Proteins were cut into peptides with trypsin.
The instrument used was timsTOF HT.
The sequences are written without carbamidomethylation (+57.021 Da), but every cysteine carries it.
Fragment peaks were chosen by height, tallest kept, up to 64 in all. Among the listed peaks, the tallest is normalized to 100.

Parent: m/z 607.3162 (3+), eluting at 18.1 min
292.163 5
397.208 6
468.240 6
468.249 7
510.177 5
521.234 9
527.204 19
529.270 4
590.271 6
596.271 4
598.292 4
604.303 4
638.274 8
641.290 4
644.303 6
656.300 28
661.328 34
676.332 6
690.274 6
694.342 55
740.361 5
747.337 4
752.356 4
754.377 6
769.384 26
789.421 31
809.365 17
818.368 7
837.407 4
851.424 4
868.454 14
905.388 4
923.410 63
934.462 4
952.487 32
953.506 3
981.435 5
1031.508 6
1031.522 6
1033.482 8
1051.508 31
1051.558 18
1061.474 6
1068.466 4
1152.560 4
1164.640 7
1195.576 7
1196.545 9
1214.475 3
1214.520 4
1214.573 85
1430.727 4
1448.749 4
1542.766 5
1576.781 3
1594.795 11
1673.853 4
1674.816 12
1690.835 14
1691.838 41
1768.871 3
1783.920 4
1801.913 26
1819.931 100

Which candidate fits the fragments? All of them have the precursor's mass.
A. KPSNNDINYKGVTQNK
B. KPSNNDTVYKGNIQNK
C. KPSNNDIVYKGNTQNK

C - KPSNNDIVYKGNTQNK. The number of matched b and y ions is 9 for A, 7 for B and 15 for C.

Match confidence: very strong
Peaks accounted for:
mz,ion
468.240,y8-NH3++
604.303,y5+
641.290,int. PSNNDI
644.303,y6-NH3+
656.300,b6+
661.328,y6+
752.356,b7-NH3+
754.377,y13++
769.384,b7+
789.421,y7+
837.407,b15++
851.424,b8-NH3+
868.454,b8+
934.462,y8-H2O+
952.487,y8+
1031.522,b9+
1051.558,y9+
1164.640,y10+
1542.766,b14-NH3+
1576.781,y14-H2O+
1594.795,y14+
1673.853,b15+
1674.816,y15-NH3+
1691.838,y15+
1819.931,precursor+
Apparently also in the isolation window: YKNDPEAYSK (2+, m/z 607.79): y3+ 397.208, y4+ 468.249, b4+ 521.234, y6+ 694.342, b6+ 747.337, y7+ 809.365, b7+ 818.368, y8+ 923.410, b8+ 981.435, y9+ 1051.508, b9+ 1068.466